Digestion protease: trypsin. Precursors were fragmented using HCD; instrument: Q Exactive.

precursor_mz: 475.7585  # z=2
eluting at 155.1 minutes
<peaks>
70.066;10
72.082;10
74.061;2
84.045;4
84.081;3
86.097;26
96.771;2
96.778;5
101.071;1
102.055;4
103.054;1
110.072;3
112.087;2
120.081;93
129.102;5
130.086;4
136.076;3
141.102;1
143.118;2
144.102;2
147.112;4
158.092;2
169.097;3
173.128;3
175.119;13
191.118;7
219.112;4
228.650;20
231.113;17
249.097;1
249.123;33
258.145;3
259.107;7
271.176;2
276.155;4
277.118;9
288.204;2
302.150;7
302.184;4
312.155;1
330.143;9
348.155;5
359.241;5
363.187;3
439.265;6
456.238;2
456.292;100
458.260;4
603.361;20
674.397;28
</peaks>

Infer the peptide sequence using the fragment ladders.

From precursor m/z 475.7585 and charge 2+, the neutral mass comes to 949.502 Da.

y ions in order from the C-terminus, measured from water plus a proton (19.018):
y1 175.119: +156.101 = R
y2 288.204: +113.085 = L/I
y3 359.241: +71.037 = A
y4 456.292: +97.051 = P
y5 603.361: +147.069 = F
y6 674.397: +71.036 = A
Beyond the last y ion, up to the whole peptide (MH+): 276.11 = tentatively E + F, order unknown

Beginning at a proton (1.007), read the b ions from the N-terminus:
b2 277.118: +276.111 = tentatively E + F, order unknown
b3 348.155: +71.037 = A

These singly charged ions give only part of the sequence: <276.111>AFPALR. L = Leu or Ile.

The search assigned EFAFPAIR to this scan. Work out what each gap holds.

- EF: calculated 276.111, observed 276.111
Its calculated mass is 949.502 Da, and the precursor gives 949.502.

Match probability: 0.99
Fragment assignments: y(1) at 175.12, y(2) at 288.20, y(3) at 359.24, y(4) at 456.29, y(4)^2+ at 228.65, y(5) at 603.36, y(5)^2+ at 302.18, y(6) at 674.40, b(2) at 277.12, b(3) at 348.16, y(1)-NH3 at 158.09, y(2)-NH3 at 271.18, y(4)-NH3 at 439.27, b(2)-H2O at 259.11, b(3)-H2O at 330.14, a(1) at 102.06, a(2) at 249.12, PA-CO internal at 141.10, PA internal at 169.10, FA-CO internal at 191.12, FA internal at 219.11, imm P at 70.07, imm E-H2O at 84.05, imm L/I at 86.10, imm R-NH3 at 112.09, imm F at 120.08